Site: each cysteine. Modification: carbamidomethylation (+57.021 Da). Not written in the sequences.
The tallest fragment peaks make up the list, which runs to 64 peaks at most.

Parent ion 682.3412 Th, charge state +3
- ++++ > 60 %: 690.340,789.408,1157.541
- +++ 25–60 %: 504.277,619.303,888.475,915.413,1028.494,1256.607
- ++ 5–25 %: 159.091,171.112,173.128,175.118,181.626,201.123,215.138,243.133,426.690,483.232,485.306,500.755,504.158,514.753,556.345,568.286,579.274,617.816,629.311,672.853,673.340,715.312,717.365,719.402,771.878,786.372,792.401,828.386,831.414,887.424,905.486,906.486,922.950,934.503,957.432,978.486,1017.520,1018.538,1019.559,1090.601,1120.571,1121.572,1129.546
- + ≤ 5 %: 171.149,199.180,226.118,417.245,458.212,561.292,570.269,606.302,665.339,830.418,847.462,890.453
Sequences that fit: {"SLANREDELEVVADSIER": "99%"}
Chemical formula: C84H141N25O34
Error: -2.7 ppm
Explained intensity: 67%
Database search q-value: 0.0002
Species: Saccharomyces cerevisiae
Peptide ends: one end was not made by the enzyme
Matched peaks: y1 +R 175.118, y3 +IE 417.245, y4 +S 504.277, y5 +D 619.303, y6 +A 690.340, y7 +V 789.408, y8 +V 888.475, y9 +E 1017.520, y14++ 830.418, y15++ +N 887.424, y16++ +A 922.950, b2 +SL 201.123, b7 786.372, b8 +E 915.413, b8++ 458.212, b9 +L 1028.494, b9++ 514.753, b10 +E 1157.541, b10++ 579.274, b11 +V 1256.607, b10-H2O++ 570.269, a2 173.128, a10 1129.546, int VA 171.112, int EL-CO 215.138, int EL 243.133

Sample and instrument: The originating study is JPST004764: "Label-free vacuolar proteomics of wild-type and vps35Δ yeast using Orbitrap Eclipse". The sample was prepared from Saccharomyces cerevisiae. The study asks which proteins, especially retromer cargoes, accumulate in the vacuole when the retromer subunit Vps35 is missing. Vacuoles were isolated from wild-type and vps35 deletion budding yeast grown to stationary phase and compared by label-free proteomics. Proteolytic enzyme: trypsin. For these measurements the instrument was Orbitrap Eclipse and fragmentation was done by HCD.